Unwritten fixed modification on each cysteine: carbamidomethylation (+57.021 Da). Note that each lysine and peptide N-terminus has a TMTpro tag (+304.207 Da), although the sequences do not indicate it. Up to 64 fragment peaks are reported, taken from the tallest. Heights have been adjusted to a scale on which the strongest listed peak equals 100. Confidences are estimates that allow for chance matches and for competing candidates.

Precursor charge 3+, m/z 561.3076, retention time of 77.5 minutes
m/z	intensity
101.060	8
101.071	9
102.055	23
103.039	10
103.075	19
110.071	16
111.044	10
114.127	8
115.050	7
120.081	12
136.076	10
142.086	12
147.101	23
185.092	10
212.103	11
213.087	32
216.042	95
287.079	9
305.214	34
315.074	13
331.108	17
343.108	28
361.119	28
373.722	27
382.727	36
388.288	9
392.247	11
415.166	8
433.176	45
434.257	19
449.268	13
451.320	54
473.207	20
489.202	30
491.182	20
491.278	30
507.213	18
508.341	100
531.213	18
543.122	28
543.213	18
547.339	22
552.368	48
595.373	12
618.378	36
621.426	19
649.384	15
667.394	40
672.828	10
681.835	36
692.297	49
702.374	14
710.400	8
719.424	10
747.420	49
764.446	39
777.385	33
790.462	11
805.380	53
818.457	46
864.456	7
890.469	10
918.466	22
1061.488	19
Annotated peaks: y1 +K at 451.320, y2 +G at 508.341, y3 +L at 621.426, y4 +Y[Phospho] at 864.456, b1 +E at 434.257, b2 +I at 547.339, b3 +A at 618.378, b4 +E at 747.420, b5 +A at 818.457, b6 +Y[Phospho] at 1061.488, y5-NH3 at 918.466, a4 at 719.424, a5 at 790.462, immonium E at 102.055, immonium Y at 136.076, immonium Y(ph) at 216.042, whole tag at 305.214
Rank 1: EIAEAY[Phospho]LGK
Certainty: 99%
Mass error: +1.5 ppm; Cleavages seen: 8 of 8; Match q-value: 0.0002; Species: Homo sapiens; Measured neutral mass: 1680.901 Da
Likely also present: SGY[Phospho]LLPDTK, 3+, precursor 561.31. Ions: b2 at 449.268, y2 at 552.368, y3 at 667.394, b3 at 692.297, y4 at 764.446, b4 at 805.380

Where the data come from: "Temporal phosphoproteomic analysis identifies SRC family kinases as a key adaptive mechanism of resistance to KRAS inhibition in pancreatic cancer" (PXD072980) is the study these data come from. organism=Homo sapiens. Protein cleavage by trypsin. Which instrument and fragmentation? Orbitrap Exploris 480 and HCD.